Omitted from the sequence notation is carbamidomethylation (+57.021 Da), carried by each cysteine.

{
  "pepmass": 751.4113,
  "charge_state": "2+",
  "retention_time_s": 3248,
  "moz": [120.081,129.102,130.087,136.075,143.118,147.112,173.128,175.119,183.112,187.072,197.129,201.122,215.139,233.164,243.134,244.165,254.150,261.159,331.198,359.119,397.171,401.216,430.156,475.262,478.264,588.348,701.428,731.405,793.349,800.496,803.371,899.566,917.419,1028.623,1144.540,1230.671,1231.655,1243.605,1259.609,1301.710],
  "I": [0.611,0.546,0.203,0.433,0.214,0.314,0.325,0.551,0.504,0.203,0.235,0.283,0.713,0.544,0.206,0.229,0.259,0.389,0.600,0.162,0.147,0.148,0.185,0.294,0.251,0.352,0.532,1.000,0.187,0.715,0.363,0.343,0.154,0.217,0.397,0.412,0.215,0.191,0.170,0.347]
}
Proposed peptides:
1. VTAN[Deamidated]SEVVIITAGAR, 0.98
Molecular formula: C64H112N18O23 | Calculated mass: 1500.8148 Da | Protein: L-lactate dehydrogenase (Ldhal6b, Q8BVP2) | Position in protein: 135-149 | Protein's organism: Mus musculus | Observed mass: 1500.808 Da | Order not fixed by the main ion series: V1-T2, N4-S5, T11-A14
Fragment matches: {"a2": 173.128, "y1": 175.119, "b2-H2O": 183.112, "b2": 201.122, "a3": 244.165, "b3-H2O": 254.150, "y5": 475.262, "y6": 588.348, "y7": 701.428, "y8": 800.496, "y9": 899.566, "y10": 1028.623, "y12": 1230.671, "y13": 1301.710}

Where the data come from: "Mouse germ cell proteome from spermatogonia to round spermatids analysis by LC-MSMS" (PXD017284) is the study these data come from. The sample was obtained from Mus musculus. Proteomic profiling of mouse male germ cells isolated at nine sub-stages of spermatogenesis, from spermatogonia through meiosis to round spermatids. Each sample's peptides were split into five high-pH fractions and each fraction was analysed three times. Experimental condition: material: male germ cells; time: round spermatids; fraction: fraction 1. For digestion, trypsin was used. Setup: Q Exactive HF, HCD.